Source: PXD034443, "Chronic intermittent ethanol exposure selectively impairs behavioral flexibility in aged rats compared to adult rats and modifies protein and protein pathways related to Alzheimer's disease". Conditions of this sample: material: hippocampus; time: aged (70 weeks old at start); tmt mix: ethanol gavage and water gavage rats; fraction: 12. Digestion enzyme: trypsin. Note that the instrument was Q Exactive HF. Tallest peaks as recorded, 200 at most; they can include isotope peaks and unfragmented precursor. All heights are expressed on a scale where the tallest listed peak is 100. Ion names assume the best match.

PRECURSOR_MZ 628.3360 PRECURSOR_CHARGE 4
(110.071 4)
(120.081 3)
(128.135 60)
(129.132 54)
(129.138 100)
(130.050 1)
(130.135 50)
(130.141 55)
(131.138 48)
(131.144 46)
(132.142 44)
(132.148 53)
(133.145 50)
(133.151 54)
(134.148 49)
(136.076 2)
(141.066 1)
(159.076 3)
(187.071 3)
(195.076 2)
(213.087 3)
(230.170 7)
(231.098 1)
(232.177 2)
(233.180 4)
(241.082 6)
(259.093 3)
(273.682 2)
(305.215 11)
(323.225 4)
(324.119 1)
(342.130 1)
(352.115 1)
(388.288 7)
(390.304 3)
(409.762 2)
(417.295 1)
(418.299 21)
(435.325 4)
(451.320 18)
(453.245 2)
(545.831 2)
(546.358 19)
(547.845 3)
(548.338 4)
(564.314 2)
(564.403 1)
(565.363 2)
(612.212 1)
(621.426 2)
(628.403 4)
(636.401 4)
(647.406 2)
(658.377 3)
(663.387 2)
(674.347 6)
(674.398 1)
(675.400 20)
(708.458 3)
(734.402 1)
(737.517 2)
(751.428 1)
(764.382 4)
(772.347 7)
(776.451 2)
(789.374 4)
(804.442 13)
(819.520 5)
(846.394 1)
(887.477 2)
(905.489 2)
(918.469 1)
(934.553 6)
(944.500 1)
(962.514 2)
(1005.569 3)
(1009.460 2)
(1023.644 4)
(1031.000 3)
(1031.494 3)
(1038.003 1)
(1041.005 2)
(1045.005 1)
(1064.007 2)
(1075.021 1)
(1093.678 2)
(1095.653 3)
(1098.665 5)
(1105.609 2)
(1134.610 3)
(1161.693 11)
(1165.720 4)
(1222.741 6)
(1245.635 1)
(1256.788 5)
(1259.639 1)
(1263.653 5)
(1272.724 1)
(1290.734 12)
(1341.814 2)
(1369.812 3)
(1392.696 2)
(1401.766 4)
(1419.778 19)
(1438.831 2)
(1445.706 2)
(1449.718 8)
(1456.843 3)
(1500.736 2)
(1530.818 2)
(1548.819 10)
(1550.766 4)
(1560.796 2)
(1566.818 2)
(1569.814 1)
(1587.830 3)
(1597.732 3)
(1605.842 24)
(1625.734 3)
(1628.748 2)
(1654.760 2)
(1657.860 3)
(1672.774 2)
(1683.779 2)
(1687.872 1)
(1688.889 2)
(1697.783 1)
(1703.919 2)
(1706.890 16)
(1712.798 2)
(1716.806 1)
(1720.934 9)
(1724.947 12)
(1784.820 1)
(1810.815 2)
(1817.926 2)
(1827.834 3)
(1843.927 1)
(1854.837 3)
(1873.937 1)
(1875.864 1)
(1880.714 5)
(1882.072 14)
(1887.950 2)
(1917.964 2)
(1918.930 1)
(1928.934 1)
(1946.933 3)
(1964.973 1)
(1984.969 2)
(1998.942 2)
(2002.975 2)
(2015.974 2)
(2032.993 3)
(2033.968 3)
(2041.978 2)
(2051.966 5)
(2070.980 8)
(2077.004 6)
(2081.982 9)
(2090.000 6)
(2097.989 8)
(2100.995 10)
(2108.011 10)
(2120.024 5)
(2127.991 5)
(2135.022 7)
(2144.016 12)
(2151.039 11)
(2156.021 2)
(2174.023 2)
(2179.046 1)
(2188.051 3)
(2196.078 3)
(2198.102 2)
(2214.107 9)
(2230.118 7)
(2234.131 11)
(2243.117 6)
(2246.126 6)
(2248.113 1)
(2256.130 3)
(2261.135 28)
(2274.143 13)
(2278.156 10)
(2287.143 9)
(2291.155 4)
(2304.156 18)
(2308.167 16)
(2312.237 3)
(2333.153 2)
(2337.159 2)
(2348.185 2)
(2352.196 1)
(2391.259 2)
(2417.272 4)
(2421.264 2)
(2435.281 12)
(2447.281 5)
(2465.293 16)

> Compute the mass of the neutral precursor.
With 1.00728 as the proton mass, (m/z − 1.00728) × 4 = 2509.315 Da.

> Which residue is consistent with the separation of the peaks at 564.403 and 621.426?
Observed difference: 57.023. Matching residue: glycine (G). Residue mass: 57.021.

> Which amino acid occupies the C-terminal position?
Lysine (K)

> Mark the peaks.
y1 = 451.320 | y2 = 564.403 | y3 = 621.426 | y4 = 708.458 | y6 = 934.553 | y7²⁺ = 545.831 | y8 = 1161.693 | y9 = 1290.734 | y10 = 1419.778 | y11 = 1548.819 | y12 = 1605.842 | y13 = 1706.890 | y14²⁺ = 918.469 | y15 = 1964.973 | b1 = 418.299 | b2 = 546.358 | b3 = 675.400 | b4 = 804.442 | b5 = 905.489 | b6 = 962.514 | b15 = 1946.933 | y9-H2O = 1272.724 | y10-H2O = 1401.766 | y11-H2O = 1530.818 | y12-H2O = 1587.830 | y13-H2O = 1688.889 | y14-H2O = 1817.926 | b3-NH3 = 658.377 | b5-H2O = 887.477 | b6-H2O = 944.500 | b15-H2O = 1928.934 | a1 = 390.304 | a3 = 647.406 | a4 = 776.451 | a15 = 1918.930 | cleaved tag = 305.215 | reporter ion = 128.135 | reporter ion = 129.132 | reporter ion = 129.138 | reporter ion = 130.135 | reporter ion = 130.141 | reporter ion = 131.138 | reporter ion = 131.144 | reporter ion = 132.142 | reporter ion = 132.148 | reporter ion = 133.145 | reporter ion = 133.151 | reporter ion = 134.148

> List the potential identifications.
(+304.21)-LQEETGEEEARPESGLK(+304.21) - confident, 99%

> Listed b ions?
b1, b2, b3, b4, b5, b6 and b15.

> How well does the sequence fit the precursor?
Taking 628.3362 as the calculated m/z, the error equals -0.3 ppm.